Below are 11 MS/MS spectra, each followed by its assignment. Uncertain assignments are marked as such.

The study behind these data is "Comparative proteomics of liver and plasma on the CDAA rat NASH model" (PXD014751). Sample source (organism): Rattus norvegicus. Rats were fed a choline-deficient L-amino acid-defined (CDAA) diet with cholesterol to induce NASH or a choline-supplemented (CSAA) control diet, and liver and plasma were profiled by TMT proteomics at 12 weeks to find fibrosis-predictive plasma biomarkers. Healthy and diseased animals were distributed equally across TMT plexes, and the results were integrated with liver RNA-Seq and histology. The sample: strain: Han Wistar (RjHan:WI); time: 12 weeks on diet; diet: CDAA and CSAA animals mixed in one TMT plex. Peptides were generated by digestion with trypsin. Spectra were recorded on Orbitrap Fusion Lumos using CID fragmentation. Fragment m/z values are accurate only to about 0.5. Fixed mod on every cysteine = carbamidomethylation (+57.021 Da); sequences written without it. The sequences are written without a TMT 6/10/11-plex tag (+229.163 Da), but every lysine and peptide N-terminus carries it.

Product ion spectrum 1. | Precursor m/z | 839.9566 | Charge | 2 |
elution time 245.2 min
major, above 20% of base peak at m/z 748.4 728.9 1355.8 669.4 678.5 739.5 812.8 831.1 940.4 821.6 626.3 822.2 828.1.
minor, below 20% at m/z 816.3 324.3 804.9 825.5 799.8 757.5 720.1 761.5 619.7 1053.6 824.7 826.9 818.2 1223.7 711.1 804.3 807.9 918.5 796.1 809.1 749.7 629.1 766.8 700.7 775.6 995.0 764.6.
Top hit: LIAVIGDEDTVTGF (probable)
Mods: only the fixed ones | Protein: V-type proton ATPase subunit F (Atp6v1f, P50408) | Peptide ends: one end was not made by the enzyme
What each peak is: 324.3 [y3], 626.3 [b4], 739.5 [b5], 831.1 [prec-H2O++], 940.4 [y9], 1053.6 [y10], 1223.7 [y12], 1355.8 [b11]

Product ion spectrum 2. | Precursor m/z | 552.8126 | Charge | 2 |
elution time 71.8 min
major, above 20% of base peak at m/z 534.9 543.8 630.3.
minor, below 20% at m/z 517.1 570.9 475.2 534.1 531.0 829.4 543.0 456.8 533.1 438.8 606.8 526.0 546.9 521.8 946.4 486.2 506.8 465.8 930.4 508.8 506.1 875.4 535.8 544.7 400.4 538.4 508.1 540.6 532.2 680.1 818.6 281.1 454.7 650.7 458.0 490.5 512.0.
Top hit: GLTEAQTR (probable)
Mods: only the fixed ones | Protein: Carbamoyl-phosphate synthase [ammonia], mitochondrial (Cps1, P07756) | Peptide ends: one end was not made by the enzyme
What each peak is: 400.4 [b2], 475.2 [y4], 543.8 [prec-H2O++], 630.3 [b4], 829.4 [b6], 930.4 [b7]

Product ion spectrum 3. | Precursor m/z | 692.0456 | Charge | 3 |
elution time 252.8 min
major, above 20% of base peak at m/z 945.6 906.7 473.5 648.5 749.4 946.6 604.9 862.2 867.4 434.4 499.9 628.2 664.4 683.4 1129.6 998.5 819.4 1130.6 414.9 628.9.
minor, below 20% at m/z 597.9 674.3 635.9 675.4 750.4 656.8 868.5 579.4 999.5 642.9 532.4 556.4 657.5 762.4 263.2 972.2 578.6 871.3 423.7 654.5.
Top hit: ASFITPVPGGVGPMTVAML (probable)
Mods: only the fixed ones | Peptide ends: one end was not made by the enzyme
What each peak is: 263.2 [y2], 473.5 [b7++], 628.2 [b11++], 648.5 [b4], 656.8 [b12++], 749.4 [b5], 750.4 [b5 M+1], 762.4 [y7], 819.4 [y8], 862.2 [b16-H2O++], 871.3 [b16++], 906.7 [b17++], 945.6 [b7], 946.6 [b7 M+1], 972.2 [b18++], 1129.6 [y12], 1130.6 [y12 M+1]

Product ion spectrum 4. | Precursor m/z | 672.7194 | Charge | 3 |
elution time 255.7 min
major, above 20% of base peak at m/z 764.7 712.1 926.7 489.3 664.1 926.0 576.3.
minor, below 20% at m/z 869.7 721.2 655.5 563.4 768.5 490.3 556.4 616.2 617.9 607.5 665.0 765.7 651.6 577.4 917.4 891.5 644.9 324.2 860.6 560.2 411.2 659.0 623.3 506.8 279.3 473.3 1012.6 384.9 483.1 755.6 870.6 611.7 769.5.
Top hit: NLVLVDELDSLSPILF (probable)
Mods: only the fixed ones | Protein: Splicing factor 3B subunit 3 (Sf3b3, E9PT66) | Peptide ends: one end was not made by the enzyme
What each peak is: 279.3 [y2], 489.3 [y4], 490.3 [y4 M+1], 556.4 [b3], 563.4 [b8++], 576.3 [y5], 577.4 [y5 M+1], 655.5 [b10-H2O++], 712.1 [b11-H2O++], 721.2 [b11++], 764.7 [b12++], 768.5 [b5], 769.5 [b5 M+1], 860.6 [b14-H2O++], 869.7 [b14++], 891.5 [y8], 926.0 [b15++], 1012.6 [b7]

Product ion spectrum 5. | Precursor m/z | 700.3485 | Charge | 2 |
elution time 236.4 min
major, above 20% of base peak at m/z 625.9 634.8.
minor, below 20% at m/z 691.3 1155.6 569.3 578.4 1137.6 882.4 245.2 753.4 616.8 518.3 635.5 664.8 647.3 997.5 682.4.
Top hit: DGFGFEDGTLL (probable)
Mods: only the fixed ones | Protein: Ectonucleoside triphosphate diphosphohydrolase 5 (Entpd5, Q6P6S9) | Peptide ends: one end was not made by the enzyme
What each peak is: 245.2 [y2], 518.3 [y5], 578.4 [a4], 691.3 [prec-H2O++], 753.4 [b5], 882.4 [b6], 997.5 [b7], 1137.6 [b9-H2O], 1155.6 [b9]

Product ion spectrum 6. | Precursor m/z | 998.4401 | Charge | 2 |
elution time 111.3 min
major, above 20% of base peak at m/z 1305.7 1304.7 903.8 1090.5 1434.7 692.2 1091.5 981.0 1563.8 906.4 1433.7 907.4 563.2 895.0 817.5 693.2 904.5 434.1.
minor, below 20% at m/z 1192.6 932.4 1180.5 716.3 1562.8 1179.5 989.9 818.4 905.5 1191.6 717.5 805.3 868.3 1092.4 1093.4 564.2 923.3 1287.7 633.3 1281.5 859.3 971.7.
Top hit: TAENATSGETLEEN[+0.9840]GAGD (favoured)
What each peak is: 434.1 [y5], 563.2 [y6], 564.2 [y6 M+1], 692.2 [y7], 693.2 [y7 M+1], 716.3 [b5], 805.3 [y8], 817.5 [b6], 818.4 [b6 M+1], 904.5 [b7], 905.5 [b7 M+1], 906.4 [y9], 1090.5 [b9], 1092.4 [y11], 1179.5 [y12], 1191.6 [b10], 1287.7 [b11-NH3], 1304.7 [b11], 1433.7 [b12], 1562.8 [b13]

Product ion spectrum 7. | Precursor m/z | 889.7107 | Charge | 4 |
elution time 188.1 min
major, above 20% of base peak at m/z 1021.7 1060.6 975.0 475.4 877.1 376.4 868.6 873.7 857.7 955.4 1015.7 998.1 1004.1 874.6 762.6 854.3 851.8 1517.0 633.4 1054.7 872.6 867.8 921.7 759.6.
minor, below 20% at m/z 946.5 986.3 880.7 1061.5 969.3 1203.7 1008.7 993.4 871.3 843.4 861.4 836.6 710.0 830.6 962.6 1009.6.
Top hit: TVPSPPISPQALVEGENDEQSSTEQASAVK isolated at M+2 (favoured) / TVPSPPISPQALVEGEN[+0.9840]DEQSSTEQASAVK isolated at M+1 (outside chance)
The 1 Da shift has two readings: isotope or deamidation.
What each peak is (best match): 376.4 [y1], 475.4 [y2], 633.4 [y4], 921.7 [b7], 955.4 [y16++], 1008.7 [b8], 1517.0 [b13]

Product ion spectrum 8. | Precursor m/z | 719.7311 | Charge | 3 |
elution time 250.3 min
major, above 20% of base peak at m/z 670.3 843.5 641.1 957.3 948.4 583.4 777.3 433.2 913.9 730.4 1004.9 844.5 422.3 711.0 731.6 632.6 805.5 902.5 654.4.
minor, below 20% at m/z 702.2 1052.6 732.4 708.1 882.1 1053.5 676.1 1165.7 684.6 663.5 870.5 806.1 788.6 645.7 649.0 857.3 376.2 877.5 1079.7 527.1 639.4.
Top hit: VGSAADIPINISETDLSLL (uncertain)
What each peak is: 641.1 [b11++], 684.6 [b12++], 730.4 [b6], 843.5 [b7], 844.5 [b7 M+1], 857.3 [b15++], 877.5 [y8], 913.9 [b16++], 957.3 [b17++]

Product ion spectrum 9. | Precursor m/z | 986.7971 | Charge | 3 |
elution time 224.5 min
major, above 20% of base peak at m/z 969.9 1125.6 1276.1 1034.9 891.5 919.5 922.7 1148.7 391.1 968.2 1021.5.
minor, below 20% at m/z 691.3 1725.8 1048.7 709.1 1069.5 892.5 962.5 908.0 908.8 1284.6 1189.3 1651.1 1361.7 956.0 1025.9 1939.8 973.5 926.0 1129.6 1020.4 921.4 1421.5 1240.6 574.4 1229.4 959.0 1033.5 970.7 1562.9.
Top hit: IYEGQVEVNGDEYNVESIDGQPGAF (probable)
Mods: only the fixed ones | Peptide ends: one end was not made by the enzyme
What each peak is: 391.1 [y4], 574.4 [b8++], 691.3 [y7], 891.5 [y9], 892.5 [y9 M+1], 919.5 [b6], 969.9 [b15++], 1020.4 [y10], 1025.9 [b16-H2O++ or b16-NH3++], 1034.9 [b16++], 1048.7 [b7], 1125.6 [b18-H2O++], 1129.6 [b8-H2O], 1276.1 [b21-H2O++], 1284.6 [b21++], 1361.7 [b23++], 1562.9 [b12], 1725.8 [b13]

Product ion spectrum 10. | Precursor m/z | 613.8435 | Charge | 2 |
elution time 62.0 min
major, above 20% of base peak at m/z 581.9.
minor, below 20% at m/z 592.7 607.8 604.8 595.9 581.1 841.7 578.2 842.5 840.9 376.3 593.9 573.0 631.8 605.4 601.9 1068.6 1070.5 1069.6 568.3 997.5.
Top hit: SSAM[+15.9949]SAAK (uncertain)
What each peak is: 604.8 [prec-H2O++]

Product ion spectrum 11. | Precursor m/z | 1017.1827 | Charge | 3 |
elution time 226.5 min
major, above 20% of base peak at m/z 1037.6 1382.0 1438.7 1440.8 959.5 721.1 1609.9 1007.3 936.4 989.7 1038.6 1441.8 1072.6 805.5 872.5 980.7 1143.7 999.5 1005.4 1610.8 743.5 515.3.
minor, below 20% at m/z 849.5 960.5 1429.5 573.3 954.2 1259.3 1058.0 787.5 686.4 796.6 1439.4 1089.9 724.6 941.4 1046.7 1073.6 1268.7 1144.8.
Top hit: EVLDYSTPTTN[+0.9840]GTPEAALSEDINLIR (favoured)
What each peak is: 515.3 [y4], 686.4 [b4], 721.1 [y13++], 743.5 [y6], 796.6 [b13-H2O++], 805.5 [b13++], 849.5 [b5], 872.5 [y7], 936.4 [b6], 954.2 [b16++], 959.5 [y8], 960.5 [y8 M+1], 980.7 [b17-H2O++], 989.7 [b17++], 1007.3 [y19++], 1037.6 [b7], 1038.6 [b7 M+1], 1058.0 [y20++], 1072.6 [y9], 1073.6 [y9 M+1], 1089.9 [b19++], 1143.7 [y10], 1144.8 [y10 M+1], 1259.3 [b22-H2O++], 1382.0 [b24++], 1429.5 [b25-H2O++], 1438.7 [b25++], 1440.8 [y13], 1441.8 [y13 M+1], 1609.9 [b13], 1610.8 [b13 M+1]